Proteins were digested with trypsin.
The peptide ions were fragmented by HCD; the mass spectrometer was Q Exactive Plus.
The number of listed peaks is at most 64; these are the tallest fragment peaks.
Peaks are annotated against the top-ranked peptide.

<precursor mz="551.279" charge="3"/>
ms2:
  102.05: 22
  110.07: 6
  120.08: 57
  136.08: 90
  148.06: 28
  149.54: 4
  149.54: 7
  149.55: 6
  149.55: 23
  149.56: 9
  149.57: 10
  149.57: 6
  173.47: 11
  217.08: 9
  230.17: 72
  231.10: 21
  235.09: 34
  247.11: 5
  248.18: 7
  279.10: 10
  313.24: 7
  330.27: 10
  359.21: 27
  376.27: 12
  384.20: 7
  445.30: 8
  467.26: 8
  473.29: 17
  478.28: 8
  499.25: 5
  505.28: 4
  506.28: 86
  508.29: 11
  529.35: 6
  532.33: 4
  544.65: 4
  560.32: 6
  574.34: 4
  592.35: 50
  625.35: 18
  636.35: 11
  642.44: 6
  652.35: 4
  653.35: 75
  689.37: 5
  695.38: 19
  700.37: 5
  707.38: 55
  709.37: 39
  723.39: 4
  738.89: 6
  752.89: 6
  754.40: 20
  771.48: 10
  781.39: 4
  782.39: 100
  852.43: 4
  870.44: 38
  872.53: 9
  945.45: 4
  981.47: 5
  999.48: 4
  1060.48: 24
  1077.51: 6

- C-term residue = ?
  Glutamate (E)

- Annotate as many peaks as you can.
  148.06 [y1], 235.09 [y2], 592.35 [y3], 707.38 [y4], 870.44 [y5], 999.48 [y6], 359.21 [b1], 506.28 [b2], 653.35 [b3], 782.39 [b4], 945.45 [b5], 1060.48 [b6], 709.37 [b7 2+], 752.89 [b8 2+], 217.08 [y2-H2O], 574.34 [y3-H2O], 689.37 [y4-H2O], 852.43 [y5-H2O], 981.47 [y6-H2O], 700.37 [b7-H2O 2+], 478.28 [a2], 625.35 [a3], 754.40 [a4], 279.10 [internal-YD], 445.30 [internal-K[TMT6plex]S], 473.29 [internal-DK[TMT6plex]], 560.32 [internal-DK[TMT6plex]S], 636.35 [internal-YDK[TMT6plex]], 723.39 [internal-YDK[TMT6plex]S], 102.05 [immonium E], 120.08 [immonium F], 136.08 [immonium Y], 230.17 [cleaved tag]

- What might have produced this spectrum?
  [TMT6plex]-EFFEYDK[TMT6plex]SE
Reliability: 99%

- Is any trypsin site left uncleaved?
  The peptide has 1, after K7.

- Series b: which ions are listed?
  b1, b2, b3, b4, b5, b6, b7 and b8.

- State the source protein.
  HPt domain-containing protein (CTHT_0013690, G0S1I2, Chaetomium thermophilum), residues 170 to 178.

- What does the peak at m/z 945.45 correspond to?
  The signal at m/z 945.45 is annotated b5: the first 5 residues (EFFEY), charge 1+.